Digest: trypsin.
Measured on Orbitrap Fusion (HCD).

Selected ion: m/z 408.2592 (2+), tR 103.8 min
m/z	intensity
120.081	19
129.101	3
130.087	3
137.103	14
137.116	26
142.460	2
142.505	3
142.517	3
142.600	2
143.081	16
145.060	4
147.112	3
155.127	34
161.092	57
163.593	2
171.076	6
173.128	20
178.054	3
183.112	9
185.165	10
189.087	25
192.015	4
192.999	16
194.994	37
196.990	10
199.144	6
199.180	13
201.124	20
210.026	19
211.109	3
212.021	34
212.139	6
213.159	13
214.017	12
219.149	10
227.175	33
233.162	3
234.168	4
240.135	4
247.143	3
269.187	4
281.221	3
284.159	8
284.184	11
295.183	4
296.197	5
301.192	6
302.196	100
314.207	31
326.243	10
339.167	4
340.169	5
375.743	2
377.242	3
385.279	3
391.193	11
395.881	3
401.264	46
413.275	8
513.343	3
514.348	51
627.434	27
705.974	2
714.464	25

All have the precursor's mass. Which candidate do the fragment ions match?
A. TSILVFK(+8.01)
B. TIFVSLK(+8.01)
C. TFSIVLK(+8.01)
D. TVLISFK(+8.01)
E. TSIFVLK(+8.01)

A, TSILVFK(+8.01). A count of matched b and y ions gives 7 for A, 3 for B, 2 for C, 5 for D and 5 for E.

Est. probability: 99%
Peak annotations: y1 at 155.127 | y2 at 302.196 | y3 at 401.264 | y4 at 514.348 | y5 at 627.434 | y6 at 714.464 | b2 at 189.087 | y1-18 at 137.116 | y2-18 at 284.184 | b2-18 at 171.076 | b3-18 at 284.159 | a2 at 161.092 | int SI-28 at 173.128 | int SI-18 at 183.112 | int LV-28 at 185.165 | int IL-28 at 199.180 | int SI at 201.124 | int LV at 213.159 | int VF-28 at 219.149 | int IL at 227.175 | int VF at 247.143 | int SIL-18 at 296.197 | int SIL at 314.207 | int ILV at 326.243 | int SILV at 413.275 | immonium F at 120.081